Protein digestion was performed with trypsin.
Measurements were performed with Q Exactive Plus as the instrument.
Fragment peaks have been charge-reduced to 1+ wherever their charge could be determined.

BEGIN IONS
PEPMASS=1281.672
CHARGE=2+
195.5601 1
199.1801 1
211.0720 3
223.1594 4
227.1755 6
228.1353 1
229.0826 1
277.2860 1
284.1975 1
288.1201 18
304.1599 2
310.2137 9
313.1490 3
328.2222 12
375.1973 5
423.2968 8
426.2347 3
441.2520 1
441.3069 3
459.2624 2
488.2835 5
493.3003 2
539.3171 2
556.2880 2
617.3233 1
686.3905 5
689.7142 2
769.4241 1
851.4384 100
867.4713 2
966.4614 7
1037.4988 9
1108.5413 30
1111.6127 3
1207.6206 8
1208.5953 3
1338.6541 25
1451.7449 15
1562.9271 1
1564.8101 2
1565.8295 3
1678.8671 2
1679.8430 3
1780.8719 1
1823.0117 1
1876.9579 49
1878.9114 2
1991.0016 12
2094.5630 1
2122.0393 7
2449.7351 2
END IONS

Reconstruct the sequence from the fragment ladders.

Charge 2+ and m/z 1281.672 put the neutral mass of the precursor at 2561.329 Da.

Stepping through the y ions from the C-terminus, beginning from water plus a proton (19.018):
y2 304.1599: +285.1421 = a gap that fits E + R, or V + W (order open)
y3 375.1973: +71.0374 = A
y4 488.2835: +113.0862 = L/I
y5 617.3233: +129.0398 = E
y7 851.4384: +234.1151 = a gap that fits A + Y, or F + S, or H + P (order open)
y8 966.4614: +115.0230 = D
y9 1037.4988: +71.0374 = A
y10 1108.5413: +71.0425 = A
y11 1207.6206: +99.0793 = V
y12 1338.6541: +131.0335 = M
y13 1451.7449: +113.0908 = L/I
y14 1564.8101: +113.0652 = L/I
y15 1678.8671: +114.0570 = N
y17 1876.9579: +198.0908 = a gap that fits P + T (order open)
y18 1991.0016: +114.0437 = N
y19 2122.0393: +131.0377 = M
Step from the final y ion to the whole peptide (MH+): 440.30 = a gap, not read here

From a start of one proton (1.007), the b ions read from the N-terminal end:
b2 227.1755: +226.1682 = perhaps L/I + L/I
b3 328.2222: +101.0467 = T
b4 441.3069: +113.0847 = L/I
b6 686.3905: +245.0836 = a gap that fits M + N (order open)
b 1111.6127: +425.2222 = a gap, not read here

These steps get as far as {226.1682}TLMN{198.0908}NLLMVAAD{234.1151}ELA{285.1421}, leaving the gaps open. L = Leu or Ile.

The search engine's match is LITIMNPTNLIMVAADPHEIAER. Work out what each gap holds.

The gap of 226.1682 is LI, calculated 226.168.
The gap of 198.0908 is PT, calculated 198.100.
The gap of 234.1151 is PH, calculated 234.112.
The gap of 285.1421 is ER, calculated 285.144.
The peptide's calculated mass is 2561.335 Da.

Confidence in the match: firm
Fragment assignments:
304.16: y2
375.20: y3
488.28: y4
617.32: y5
851.44: y7
966.46: y8
1037.50: y9
1108.54: y10
1207.62: y11
1338.65: y12
1451.74: y13
1564.81: y14
1678.87: y15
1876.96: y17
1991.00: y18
2122.04: y19
227.18: b2
328.22: b3
441.31: b4
686.39: b6
1111.61: b10
310.21: b3-H2O
423.30: b4-H2O
867.47: b8-NH3
199.18: a2
228.14: int. NL
313.15: int. NPT
426.23: int. PTNL
459.26: int. ITIM
539.32: int. PTNLI